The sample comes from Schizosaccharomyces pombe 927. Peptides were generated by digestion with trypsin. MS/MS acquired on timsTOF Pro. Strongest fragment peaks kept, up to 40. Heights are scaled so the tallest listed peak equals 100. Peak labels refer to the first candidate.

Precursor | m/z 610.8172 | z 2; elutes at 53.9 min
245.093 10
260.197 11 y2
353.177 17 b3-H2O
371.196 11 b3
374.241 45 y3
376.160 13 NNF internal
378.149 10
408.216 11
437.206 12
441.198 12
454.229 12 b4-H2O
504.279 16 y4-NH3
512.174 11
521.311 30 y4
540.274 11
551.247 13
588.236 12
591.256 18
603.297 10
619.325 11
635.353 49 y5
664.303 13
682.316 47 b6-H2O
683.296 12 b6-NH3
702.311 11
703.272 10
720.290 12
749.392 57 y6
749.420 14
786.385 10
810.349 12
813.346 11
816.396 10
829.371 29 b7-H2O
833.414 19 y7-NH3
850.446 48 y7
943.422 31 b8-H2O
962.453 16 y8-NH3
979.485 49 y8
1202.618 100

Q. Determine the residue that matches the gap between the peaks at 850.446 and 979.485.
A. Gap 129.039: glutamate (E), residue mass 129.043.

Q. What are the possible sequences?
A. QLETNNFNIK
Certainty: high, 99%
Close rivals: none found

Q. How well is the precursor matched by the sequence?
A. +0.1 ppm, based on a calculated m/z of 610.8171.

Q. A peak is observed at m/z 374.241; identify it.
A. The ion y3 gives the peak at m/z 374.241; it corresponds to the last 3 residues (NIK), charge 1+.

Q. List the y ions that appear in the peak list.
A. y2, y3, y4, y5, y6, y7 and y8.

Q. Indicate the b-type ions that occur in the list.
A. b3.